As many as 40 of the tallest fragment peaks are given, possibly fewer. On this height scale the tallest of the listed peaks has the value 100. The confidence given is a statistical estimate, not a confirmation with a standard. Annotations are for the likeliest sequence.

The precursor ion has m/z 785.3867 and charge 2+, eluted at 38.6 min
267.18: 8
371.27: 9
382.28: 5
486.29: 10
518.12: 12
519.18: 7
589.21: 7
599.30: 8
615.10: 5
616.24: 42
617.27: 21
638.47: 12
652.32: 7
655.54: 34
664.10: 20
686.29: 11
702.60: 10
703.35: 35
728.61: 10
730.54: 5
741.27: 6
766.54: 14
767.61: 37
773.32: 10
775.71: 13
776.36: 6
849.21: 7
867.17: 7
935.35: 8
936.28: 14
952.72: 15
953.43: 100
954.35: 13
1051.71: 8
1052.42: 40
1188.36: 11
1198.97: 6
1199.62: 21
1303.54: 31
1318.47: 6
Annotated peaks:
m/z 267.18: y2
m/z 382.28: y3
m/z 616.24: y5
m/z 703.35: y6
m/z 953.43: y8
m/z 1052.42: y9
m/z 1199.62: y10
m/z 664.10: y11^2+
m/z 728.61: y12^2+
m/z 371.27: b3
m/z 518.12: b4
m/z 867.17: b7
m/z 1188.36: b10
m/z 1303.54: b11
m/z 652.32: b11^2+
m/z 686.29: y6-17
m/z 773.32: y7-17
m/z 935.35: y8-18
m/z 655.54: y11-18^2+
m/z 849.21: b7-18
m/z 589.21: a5
m/z 599.30: b5-18 or y5-17
m/z 936.28: b8-18 or y8-17
m/z 776.36: p-18^2+
Likeliest peptide: IEQFVYSSPHDNK[Label:13C(6)]
Confidence: high, 99%
Modified residues: a heavy SILAC label on K13; Formula: C64[13C]6H102N18O23; Calculated monoisotopic mass: 1568.7567 Da; Error: +1.4 ppm; Backbone bonds with an ion: 9 of 12; Protein: Serine--tRNA ligase, cytoplasmic (Sars1, P26638); Position in protein: 324-336; Neutral mass: 1568.759 Da

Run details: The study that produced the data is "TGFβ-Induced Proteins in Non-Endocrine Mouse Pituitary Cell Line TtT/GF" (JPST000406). organism=Mus musculus. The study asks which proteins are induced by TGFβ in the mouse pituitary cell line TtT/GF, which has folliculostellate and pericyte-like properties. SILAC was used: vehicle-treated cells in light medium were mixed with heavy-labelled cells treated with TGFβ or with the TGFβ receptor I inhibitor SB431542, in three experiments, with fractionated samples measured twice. enzyme=trypsin. Data were collected on LTQ Orbitrap. Fragments were measured at unit resolution, so match them within 0.5 m/z.